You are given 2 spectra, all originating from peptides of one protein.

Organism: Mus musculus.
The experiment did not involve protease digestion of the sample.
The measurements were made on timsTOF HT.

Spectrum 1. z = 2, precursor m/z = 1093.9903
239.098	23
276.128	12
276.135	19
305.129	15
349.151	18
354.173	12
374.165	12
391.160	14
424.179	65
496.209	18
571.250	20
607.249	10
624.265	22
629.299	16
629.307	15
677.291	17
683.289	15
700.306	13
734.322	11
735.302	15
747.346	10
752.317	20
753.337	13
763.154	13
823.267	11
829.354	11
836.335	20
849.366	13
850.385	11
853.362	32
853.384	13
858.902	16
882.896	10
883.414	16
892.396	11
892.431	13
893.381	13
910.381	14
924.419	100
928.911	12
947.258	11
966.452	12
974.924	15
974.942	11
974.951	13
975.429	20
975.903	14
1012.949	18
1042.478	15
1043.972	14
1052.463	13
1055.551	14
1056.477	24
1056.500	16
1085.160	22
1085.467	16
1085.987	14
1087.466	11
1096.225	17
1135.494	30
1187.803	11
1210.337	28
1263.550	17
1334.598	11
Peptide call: SASYSQQTGPQQPQQFQGYG
P(correct): 99%
Peaks accounted for: 239.098 y2, 276.135 internal QF, 349.151 internal QGY, 354.173 internal PQQ, 391.160 b4-18, 424.179 y4, 496.209 b5, 571.250 y5, 624.265 b6, 629.299 internal PQQFQ, 734.322 b7-18, 735.302 b7-17, 752.317 b7, 836.335 b8-17, 853.362 b8, 910.381 b9, 924.419 y8, 1052.463 y9, 1085.467 precursor-17(2+), 1135.494 b11, 1263.550 b12, 1334.598 y12

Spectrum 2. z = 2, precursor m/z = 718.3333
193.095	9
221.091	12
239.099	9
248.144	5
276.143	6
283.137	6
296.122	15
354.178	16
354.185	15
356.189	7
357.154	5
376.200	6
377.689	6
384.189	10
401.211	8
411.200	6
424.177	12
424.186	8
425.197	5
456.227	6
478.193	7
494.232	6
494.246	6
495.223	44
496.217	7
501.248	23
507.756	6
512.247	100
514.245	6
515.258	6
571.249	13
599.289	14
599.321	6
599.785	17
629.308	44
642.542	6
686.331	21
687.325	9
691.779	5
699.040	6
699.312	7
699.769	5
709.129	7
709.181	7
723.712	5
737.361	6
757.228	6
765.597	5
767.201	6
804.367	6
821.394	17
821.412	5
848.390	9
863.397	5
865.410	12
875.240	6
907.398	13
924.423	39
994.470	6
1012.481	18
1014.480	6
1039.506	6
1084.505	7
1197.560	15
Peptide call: TGPQQPQQFQGYG
P(correct): 99%
Peaks accounted for: 221.091 y2-18, 239.099 y2, 283.137 internal GPQ, 296.122 y3, 354.178 internal PQQ, 384.189 b4, 411.200 internal GPQQ, 424.186 y4, 494.232 b5-18, 495.223 b5-17, 496.217 internal FQGY, 501.248 internal PQQF, 512.247 b5, 571.249 y5, 629.308 internal PQQFQ, 699.312 y6, 737.361 b7, 848.390 b8-17, 865.410 b8, 907.398 y8-17, 924.423 y8, 994.470 b9-18, 1012.481 b9, 1197.560 b11

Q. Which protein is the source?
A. TFG protein (Tfg, Q9Z1A1).

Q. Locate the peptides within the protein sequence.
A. SASYSQQTGPQQPQQFQGYG (270-289), TGPQQPQQFQGYG (277-289).

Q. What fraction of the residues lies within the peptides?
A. They cover 5% of the protein, 20 of its 397 residues.